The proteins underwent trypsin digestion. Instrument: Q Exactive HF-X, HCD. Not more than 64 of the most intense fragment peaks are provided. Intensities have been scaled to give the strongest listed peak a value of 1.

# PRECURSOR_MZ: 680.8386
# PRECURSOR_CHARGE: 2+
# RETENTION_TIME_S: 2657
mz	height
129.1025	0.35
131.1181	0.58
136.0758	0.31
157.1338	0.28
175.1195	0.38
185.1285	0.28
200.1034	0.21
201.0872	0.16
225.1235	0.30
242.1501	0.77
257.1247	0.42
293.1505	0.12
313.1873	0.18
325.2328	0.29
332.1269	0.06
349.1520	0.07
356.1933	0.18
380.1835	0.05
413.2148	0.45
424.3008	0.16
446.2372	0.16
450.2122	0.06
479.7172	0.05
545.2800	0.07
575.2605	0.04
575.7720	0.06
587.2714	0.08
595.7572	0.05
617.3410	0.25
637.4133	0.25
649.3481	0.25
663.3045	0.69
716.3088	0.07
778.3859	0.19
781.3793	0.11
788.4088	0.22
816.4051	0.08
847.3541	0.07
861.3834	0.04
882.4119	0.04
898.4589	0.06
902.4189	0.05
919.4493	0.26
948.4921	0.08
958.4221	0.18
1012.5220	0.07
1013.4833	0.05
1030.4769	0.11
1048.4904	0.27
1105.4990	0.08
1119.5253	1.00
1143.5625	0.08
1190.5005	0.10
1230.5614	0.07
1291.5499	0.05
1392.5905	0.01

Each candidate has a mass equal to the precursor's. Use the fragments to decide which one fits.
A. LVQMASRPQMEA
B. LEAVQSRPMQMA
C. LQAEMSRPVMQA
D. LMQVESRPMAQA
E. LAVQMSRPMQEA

Answer: C
Per candidate, the matched b and y ions number 1 for A, 2 for B, 11 for C, 1 for D and 2 for E.

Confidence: 99%
Peak assignments: y2-H2O (200.1034); y2-NH3 (201.0872); b2-NH3 (225.1235); b2 (242.1501); b3 (313.1873); y3-NH3 (332.1269); y3 (349.1520); y5 (545.2800); y7 (788.4088); b7 (816.4051); y8-NH3 (902.4189); y8 (919.4493); b9 (1012.5220); y9-H2O (1030.4769); y9 (1048.4904); y10 (1119.5253); b10 (1143.5625); y11-NH3 (1230.5614)
Apparently also in the isolation window: NMGPRPGAPSQGLFGQPSSR/3 at m/z 681.01, with y1 (175.1195); y4 (446.2372); y7 (778.3859); b8 (781.3793); y9 (948.4921)